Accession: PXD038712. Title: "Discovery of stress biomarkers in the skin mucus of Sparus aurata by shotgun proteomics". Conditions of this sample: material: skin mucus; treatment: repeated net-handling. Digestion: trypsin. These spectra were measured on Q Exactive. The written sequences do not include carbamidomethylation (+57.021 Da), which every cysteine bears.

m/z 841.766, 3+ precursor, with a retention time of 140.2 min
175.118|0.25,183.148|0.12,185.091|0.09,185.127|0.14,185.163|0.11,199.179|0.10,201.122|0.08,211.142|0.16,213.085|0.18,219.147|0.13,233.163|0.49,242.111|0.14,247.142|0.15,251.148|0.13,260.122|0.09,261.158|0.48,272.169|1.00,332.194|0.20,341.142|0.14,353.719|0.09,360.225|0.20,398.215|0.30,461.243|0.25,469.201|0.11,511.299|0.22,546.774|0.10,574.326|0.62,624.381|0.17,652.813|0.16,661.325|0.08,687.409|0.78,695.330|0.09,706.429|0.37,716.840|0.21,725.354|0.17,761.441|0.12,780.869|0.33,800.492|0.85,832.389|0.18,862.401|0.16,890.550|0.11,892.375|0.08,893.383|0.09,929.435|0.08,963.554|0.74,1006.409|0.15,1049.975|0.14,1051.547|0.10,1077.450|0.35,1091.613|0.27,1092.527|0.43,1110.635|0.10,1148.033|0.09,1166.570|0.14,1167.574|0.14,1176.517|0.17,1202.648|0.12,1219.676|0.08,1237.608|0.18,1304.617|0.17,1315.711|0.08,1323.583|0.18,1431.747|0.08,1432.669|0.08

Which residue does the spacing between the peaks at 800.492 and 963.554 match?
The gap comes to 163.062. The residue that fits is tyrosine (Y), residue mass 163.063.

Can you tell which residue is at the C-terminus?
Residue: arginine (R).

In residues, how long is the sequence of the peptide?
21 residues long.

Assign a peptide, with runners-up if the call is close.
FIHLLHSEDPDQQYLILNTAR, 90%

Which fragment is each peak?
- y1, 175.118
- int. DP-CO, 185.091
- int. DP, 213.085
- a2, 233.163
- int. IH, 251.148
- b2, 261.158
- int. PDQ, 341.142
- b3, 398.215
- y4, 461.243
- int. PDQQ, 469.201
- b4, 511.299
- b9²⁺, 546.774
- y5, 574.326
- b5, 624.381
- b11²⁺, 652.813
- y6, 687.409
- b12²⁺, 716.840
- b6, 761.441
- b13²⁺, 780.869
- y7, 800.492
- b14²⁺, 862.401
- y8, 963.554
- y9, 1091.613
- b20-NH3²⁺, 1166.570
- y10-NH3, 1202.648
- y10, 1219.676
- b11, 1304.617
- y12, 1431.747
- b12, 1432.669